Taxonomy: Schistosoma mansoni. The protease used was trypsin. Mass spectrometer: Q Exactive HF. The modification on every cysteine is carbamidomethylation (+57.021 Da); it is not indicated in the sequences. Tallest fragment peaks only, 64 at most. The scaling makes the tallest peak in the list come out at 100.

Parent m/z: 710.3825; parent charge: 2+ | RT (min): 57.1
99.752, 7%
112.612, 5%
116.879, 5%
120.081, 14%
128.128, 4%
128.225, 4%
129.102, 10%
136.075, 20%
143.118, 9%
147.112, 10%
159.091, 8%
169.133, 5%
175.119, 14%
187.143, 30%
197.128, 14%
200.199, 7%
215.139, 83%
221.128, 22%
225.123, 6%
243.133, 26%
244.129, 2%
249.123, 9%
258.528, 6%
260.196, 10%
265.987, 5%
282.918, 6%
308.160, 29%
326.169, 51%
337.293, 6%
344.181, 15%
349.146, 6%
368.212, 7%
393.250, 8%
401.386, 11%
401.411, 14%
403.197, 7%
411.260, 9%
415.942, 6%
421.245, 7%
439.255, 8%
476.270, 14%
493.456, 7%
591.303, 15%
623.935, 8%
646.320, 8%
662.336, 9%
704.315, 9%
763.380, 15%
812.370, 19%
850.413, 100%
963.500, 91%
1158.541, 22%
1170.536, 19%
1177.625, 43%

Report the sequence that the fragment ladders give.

The uncharged mass of the precursor at m/z 710.3825 (2+) is 1418.750 Da.

Stepping through the y ions from the C-terminus, beginning from water plus a proton (19.018):
y1 147.112: +128.094 = K
y2 260.196: +113.084 = L/I
y4 476.270: +216.074 = possibly D + T, or E + S (order not shown)
y5 591.303: +115.033 = D
y6 662.336: +71.033 = A
y7 763.380: +101.044 = T
y8 850.413: +87.033 = S
y9 963.500: +113.087 = L/I
y11 1177.625: +214.125 = possibly L/I + T (order not shown)
From the last y ion to the whole peptide (MH+): 242.13 = possibly E + L/I, or K + N (order not shown)

Series: b; read from: N-terminus; start: a proton (1.007):
b2 243.133: +242.126 = possibly E + L/I, or K + N (order not shown)
b3 344.181: +101.048 = T

Across the two ladders, b 344.181 to the complement of y 963.500: 113.08 = L/I

That gives (242.126 Da)TLLSTAD(216.074 Da)LK; these steps do not settle the rest. Any L could be I.

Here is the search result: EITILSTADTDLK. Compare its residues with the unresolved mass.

242.126: EI, 242.127 by calculation
216.074: TD, 216.075 by calculation
The whole peptide comes to 1418.750 Da, against 1418.750 measured.

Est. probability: 99%
Marked peaks: y8 850.413 | y9 963.500 | a2 215.139 | b3-H2O 326.169 | y11 1177.625 | b2 243.133 | b3 344.181 | y7 763.380 | y5 591.303 | y4 476.270 | y2 260.196 | y1-H2O 129.102 | y1 147.112 | y6 662.336 | b4-H2O 439.255 | b2-H2O 225.123